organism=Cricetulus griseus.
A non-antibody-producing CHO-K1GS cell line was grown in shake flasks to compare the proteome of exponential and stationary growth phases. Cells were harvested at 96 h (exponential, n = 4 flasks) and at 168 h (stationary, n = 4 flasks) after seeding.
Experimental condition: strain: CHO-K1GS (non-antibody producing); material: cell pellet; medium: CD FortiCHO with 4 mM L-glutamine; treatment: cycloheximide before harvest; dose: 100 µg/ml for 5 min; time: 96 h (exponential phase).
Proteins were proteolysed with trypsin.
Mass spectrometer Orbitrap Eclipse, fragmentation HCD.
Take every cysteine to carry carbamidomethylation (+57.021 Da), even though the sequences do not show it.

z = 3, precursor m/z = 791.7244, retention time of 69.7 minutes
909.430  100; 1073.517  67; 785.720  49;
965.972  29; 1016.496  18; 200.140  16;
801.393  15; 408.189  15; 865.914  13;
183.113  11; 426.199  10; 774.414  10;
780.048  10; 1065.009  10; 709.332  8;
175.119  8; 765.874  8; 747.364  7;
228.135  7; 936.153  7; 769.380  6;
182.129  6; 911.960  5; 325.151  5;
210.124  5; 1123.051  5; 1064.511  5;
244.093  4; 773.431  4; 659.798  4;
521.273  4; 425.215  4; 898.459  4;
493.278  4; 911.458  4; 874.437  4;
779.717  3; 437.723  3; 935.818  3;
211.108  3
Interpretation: QVNTISEAIVAEEDEEGRLDR
Conf.: 0.99
PTMs: none | Formula: C97H161N29O40 | Theoretical neutral mass: 2372.1456 Da | Mass error: +2.4 ppm | Cleavages seen: 12 of 20 | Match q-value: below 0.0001 | Observed mass: 2372.151 Da | Stretches of unproven order: A11-D14, E15-D20
Peak annotations:
mz,ion
175.12,y1+
874.44,y7+
437.72,y7++
659.80,y11++
709.33,y12++
765.87,y13++
801.39,y14++
865.91,y15++
909.43,y16++
965.97,y17++
1016.50,y18++
1073.52,y19++
1123.05,y20++
228.14,b2+
1064.51,y19-H2O++
1065.01,y19-NH3++
210.12,b2-H2O+
211.11,b2-NH3+
325.15,b3-NH3+
425.22,b4-H2O+
426.20,b4-NH3+
200.14,a2+
785.72,precursor-H2O+++